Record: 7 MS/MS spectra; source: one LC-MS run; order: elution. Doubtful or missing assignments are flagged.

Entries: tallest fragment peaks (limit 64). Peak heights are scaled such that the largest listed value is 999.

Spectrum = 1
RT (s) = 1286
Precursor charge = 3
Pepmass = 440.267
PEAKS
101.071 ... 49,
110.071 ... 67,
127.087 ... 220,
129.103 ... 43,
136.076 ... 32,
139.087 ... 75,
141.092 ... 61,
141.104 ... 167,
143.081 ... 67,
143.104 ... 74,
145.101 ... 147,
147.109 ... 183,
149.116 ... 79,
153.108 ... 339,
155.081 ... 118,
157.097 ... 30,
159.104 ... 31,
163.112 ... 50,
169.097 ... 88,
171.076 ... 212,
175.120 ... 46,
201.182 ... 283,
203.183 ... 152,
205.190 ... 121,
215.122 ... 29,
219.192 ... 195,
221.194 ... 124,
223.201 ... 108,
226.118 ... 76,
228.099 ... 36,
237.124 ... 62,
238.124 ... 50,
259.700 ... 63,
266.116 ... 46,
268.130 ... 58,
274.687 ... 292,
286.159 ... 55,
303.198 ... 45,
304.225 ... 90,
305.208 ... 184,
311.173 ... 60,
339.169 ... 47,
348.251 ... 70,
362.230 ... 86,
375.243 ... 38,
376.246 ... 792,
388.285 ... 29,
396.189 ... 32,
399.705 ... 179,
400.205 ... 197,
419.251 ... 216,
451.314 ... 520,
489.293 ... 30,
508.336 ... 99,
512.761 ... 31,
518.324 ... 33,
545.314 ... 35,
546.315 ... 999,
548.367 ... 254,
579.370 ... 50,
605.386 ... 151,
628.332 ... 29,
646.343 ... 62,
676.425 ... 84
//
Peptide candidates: no peptide assigned
Precursor neutral mass: 1317.779 Da

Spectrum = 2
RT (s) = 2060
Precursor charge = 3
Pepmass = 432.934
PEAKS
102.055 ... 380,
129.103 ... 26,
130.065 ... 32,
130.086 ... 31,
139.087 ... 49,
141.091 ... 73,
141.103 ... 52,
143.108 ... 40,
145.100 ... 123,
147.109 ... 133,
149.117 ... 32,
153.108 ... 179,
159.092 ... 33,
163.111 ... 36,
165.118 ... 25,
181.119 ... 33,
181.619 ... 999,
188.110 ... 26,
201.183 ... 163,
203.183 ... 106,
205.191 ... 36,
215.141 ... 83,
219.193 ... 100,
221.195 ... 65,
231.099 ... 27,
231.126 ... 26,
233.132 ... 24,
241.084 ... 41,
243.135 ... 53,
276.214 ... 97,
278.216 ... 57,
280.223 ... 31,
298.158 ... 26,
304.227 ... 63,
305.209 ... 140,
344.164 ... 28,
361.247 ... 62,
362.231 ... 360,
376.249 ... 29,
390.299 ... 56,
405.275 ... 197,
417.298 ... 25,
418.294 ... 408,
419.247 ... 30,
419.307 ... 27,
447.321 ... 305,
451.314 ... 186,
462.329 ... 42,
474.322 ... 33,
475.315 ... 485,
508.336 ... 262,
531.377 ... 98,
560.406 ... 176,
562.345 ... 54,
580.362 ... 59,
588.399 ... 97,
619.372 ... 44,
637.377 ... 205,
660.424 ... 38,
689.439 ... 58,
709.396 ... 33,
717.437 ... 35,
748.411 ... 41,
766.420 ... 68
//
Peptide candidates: unknown
Precursor neutral mass: 1295.780 Da

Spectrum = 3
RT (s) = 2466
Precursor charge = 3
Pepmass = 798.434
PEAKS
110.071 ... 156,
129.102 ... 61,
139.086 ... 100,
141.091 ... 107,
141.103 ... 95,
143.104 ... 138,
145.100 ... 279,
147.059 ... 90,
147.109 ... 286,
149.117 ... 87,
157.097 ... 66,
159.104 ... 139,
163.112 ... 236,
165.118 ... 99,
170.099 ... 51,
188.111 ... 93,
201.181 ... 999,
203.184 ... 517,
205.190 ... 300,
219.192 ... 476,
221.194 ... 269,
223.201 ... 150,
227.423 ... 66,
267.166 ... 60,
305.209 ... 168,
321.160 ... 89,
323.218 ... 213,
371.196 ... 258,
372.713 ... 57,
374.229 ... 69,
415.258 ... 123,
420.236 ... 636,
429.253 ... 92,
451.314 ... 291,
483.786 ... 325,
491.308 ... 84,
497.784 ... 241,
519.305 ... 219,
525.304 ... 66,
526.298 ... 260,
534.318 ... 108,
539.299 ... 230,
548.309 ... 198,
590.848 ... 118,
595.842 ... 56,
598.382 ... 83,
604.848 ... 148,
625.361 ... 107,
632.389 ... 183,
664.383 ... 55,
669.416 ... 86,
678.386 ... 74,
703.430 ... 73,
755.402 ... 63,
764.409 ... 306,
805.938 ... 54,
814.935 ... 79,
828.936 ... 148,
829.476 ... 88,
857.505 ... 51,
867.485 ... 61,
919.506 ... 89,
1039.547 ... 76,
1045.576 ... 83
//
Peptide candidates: unknown
Precursor neutral mass: 2392.280 Da

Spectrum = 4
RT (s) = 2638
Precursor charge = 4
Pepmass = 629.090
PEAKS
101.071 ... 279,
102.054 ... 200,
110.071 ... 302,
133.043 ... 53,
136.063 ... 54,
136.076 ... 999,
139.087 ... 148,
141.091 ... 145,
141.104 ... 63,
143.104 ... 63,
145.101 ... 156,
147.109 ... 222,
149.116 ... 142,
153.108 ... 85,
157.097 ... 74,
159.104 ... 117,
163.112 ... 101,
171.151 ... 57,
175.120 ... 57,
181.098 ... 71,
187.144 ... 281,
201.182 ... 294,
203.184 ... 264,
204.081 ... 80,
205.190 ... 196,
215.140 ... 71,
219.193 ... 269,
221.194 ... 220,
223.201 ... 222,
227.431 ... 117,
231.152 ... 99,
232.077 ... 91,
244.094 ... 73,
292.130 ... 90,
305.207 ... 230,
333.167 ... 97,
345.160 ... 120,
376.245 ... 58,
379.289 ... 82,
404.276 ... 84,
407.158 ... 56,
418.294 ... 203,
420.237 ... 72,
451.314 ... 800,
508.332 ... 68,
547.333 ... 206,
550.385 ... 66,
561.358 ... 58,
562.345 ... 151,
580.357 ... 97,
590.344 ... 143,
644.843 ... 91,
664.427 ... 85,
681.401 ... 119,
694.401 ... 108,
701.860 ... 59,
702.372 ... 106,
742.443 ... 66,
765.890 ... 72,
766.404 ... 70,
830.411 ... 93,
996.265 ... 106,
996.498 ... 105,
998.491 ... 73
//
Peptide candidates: no confident match
Precursor neutral mass: 2512.331 Da

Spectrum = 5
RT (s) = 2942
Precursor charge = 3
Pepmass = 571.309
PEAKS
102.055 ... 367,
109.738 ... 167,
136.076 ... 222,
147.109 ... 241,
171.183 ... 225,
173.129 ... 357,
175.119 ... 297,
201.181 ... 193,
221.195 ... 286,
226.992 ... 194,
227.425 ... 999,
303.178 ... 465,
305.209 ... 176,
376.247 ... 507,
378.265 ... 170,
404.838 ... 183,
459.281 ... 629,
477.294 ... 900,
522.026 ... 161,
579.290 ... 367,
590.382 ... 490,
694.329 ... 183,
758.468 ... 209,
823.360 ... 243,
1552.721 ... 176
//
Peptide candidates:
1. [iTRAQ8plex]-ATIVSLEDFEQR - 95%
Source protein: Nuclear distribution protein nudE-like 1 (NDEL1, A0A8C2S5Z4)
Taxon: Capra hircus
Precursor neutral mass: 1710.905 Da
Explained peaks: {"imm. E": 102.055, "y1": 175.119, "y2": 303.178, "b1": 376.247, "b2-H2O": 459.281, "b2": 477.294, "y4": 579.290, "b3": 590.382, "b5-H2O": 758.468, "y6": 823.360}

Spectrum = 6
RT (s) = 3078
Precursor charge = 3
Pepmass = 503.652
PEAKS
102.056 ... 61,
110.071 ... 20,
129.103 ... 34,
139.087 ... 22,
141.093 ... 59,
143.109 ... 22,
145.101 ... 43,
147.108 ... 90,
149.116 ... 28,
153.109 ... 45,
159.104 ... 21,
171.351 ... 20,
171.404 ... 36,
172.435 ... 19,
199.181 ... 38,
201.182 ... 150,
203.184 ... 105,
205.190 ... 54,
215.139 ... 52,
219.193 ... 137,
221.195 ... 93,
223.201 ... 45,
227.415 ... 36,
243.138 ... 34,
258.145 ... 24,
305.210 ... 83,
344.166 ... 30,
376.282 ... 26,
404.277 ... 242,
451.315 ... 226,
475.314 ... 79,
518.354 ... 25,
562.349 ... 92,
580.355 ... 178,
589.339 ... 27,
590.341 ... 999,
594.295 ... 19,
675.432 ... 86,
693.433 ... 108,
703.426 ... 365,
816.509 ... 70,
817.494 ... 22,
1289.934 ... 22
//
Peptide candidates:
1. [iTRAQ8plex]-VADLILEK[iTRAQ8plex] - 98%
Precursor neutral mass: 1507.934 Da
Explained peaks: {"imm. E": 102.056, "intact tag": 305.210, "a1": 376.282, "b1": 404.277, "y1": 451.315, "b2": 475.314, "a3": 562.349, "y2": 580.355, "b3": 590.341, "y3-H2O": 675.432, "y3": 693.433, "b4": 703.426, "b5": 816.509}

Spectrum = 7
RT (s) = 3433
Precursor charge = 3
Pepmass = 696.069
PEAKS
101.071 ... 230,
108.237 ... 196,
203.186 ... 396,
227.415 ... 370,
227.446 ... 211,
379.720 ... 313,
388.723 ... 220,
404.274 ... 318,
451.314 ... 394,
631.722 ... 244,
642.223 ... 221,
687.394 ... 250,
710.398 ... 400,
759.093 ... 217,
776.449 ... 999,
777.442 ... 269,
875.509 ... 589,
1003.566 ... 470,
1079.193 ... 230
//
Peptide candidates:
1. [iTRAQ8plex]-VAETAVQLFISGDK[iTRAQ8plex] - 90%
Precursor neutral mass: 2085.185 Da
Explained peaks: {"imm. Q": 101.071, "b1": 404.274, "y1": 451.314, "b4-H2O": 687.394, "y4": 710.398, "b5": 776.449, "b6": 875.509, "b7": 1003.566}

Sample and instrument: organism=Capra hircus. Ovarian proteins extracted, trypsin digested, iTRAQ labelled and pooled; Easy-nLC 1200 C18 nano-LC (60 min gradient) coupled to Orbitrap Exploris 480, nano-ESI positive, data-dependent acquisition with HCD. Experimental condition: strain: Anhui white goat; material: ovary; itraq mix: prepubertal and pubertal ovaries. Peptides were generated by digestion with trypsin.